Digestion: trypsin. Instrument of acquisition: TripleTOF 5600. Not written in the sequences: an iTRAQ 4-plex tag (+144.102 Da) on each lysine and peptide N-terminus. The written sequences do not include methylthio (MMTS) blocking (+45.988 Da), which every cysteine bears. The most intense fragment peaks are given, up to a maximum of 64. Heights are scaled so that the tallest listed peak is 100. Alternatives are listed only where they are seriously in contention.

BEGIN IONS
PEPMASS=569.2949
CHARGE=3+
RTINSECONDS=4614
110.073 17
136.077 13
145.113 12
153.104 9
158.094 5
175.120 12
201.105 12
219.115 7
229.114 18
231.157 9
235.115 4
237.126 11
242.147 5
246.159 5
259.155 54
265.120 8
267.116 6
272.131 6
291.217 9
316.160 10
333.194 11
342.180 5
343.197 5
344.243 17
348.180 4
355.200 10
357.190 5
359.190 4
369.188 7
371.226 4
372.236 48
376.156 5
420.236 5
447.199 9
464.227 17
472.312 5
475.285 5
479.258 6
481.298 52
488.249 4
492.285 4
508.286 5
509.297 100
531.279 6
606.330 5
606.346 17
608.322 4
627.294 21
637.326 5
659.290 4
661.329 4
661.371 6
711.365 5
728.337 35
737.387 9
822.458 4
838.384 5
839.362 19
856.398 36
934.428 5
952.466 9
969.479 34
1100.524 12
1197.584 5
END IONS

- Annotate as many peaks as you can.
  immonium H (110.073) | immonium Y (136.077) | y1-NH3 (158.094) | y1 (175.120) | a1 (231.157) | int(TY-CO) (237.126) | y2 (246.159) | b1 (259.155) | int(TY) (265.120) | y3-NH3 (316.160) | y3 (333.194) | int(LQT) (343.197) | a2 (344.243) | b2 (372.236) | y4-NH3 (447.199) | y4 (464.227) | a3 (481.298) | b3 (509.297) | b8-H2O(2+) (531.279) | b4 (606.346) | y5 (627.294) | y6 (728.337) | b5 (737.387) | y7-H2O (838.384) | y7-NH3 (839.362) | y7 (856.398) | y8-NH3 (952.466) | y8 (969.479) | y9 (1100.524) | y10 (1197.584)

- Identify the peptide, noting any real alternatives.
    NIHPMLQTYMSAR (confidence 99%)

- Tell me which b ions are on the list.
  b1, b2, b3, b4 and b5.

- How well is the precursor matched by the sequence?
  Since the calculated m/z is 569.2927, the error works out to +3.9 ppm.